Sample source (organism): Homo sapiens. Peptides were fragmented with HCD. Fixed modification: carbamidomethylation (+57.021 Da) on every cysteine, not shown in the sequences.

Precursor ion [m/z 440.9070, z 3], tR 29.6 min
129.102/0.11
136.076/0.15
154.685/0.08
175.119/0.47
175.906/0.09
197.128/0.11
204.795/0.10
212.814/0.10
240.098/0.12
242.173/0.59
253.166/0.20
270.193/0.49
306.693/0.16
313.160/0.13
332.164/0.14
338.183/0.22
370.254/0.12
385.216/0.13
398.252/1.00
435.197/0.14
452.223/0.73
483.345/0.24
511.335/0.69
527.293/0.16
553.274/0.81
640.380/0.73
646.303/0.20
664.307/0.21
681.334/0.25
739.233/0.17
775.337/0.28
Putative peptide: IRQLEQTNYR
Probability correct: 0.99
Precursor error: +3.5 ppm
Share of listed intensity explained: 71%
Backbone bonds with an ion: 8 of 9
Protein: Myeloid differentiation primary response protein MyD88 (MYD88, Q99836)
Position in protein: 179-188
Organism: Homo sapiens
Measured neutral mass: 1319.699 Da
Labelled peaks: b3 (398.25), y4 (553.27), y3 (452.22), b5 (640.38), b4 (511.34), b2 (270.19), y1 (175.12), y5 (681.33), y2 (338.18), y5-NH3 (664.31), b2-NH3 (253.17), internal-RQLE (527.29), immonium Y (136.08), y5-H2O++ (332.16), y3-NH3 (435.20), a3 (370.25)